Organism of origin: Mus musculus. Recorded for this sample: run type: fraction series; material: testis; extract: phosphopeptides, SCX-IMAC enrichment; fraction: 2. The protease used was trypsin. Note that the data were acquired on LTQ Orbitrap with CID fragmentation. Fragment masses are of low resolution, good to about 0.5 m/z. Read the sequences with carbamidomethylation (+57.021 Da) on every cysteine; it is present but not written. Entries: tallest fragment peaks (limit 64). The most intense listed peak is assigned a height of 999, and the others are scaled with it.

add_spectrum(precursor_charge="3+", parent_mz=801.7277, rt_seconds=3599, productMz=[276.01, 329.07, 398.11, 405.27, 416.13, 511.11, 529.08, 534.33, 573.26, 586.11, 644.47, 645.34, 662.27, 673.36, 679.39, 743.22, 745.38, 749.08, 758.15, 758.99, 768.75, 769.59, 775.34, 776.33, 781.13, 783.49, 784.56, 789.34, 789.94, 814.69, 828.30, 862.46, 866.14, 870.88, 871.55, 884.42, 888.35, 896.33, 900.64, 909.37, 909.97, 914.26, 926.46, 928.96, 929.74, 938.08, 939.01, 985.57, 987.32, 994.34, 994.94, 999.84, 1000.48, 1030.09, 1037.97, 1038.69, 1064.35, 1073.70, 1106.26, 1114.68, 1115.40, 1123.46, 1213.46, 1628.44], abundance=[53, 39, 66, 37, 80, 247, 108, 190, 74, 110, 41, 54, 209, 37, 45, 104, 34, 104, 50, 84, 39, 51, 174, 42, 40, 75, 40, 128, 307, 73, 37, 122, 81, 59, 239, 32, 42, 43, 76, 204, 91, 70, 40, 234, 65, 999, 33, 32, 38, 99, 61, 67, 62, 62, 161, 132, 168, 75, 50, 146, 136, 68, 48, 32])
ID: (carb)-DVASLGSQLQDTQELLQEETR
Confidence: more likely than not, 75%
Not ruled out: something unlisted (less likely, 25%)
Fragment assignments:
- y2+, 276.01
- b3+, 329.07
- b4-H2O+, 398.11
- y3+, 405.27
- b4+, 416.13
- b5-H2O+, 511.11
- b5+, 529.08
- y4+, 534.33
- y9++, 573.26
- b6+, 586.11
- y5+, 662.27
- b7+, 673.36
- y12++, 745.38
- y6+, 775.34
- y6+ isotope, 776.33
- b16-H2O++, 862.46
- y14++, 866.14
- b16++, 871.55
- y7+, 888.35
- b9-H2O+, 896.33
- y15++, 909.37
- b9+, 914.26
- b17-H2O++, 926.46
- y16-H2O++, 928.96
- y16++, 938.08
- y17-H2O++, 985.57
- y17++, 994.34
- y18++, 1037.97
- b19++ or y19-H2O++, 1064.35
- y19++, 1073.70
- b20++, 1115.40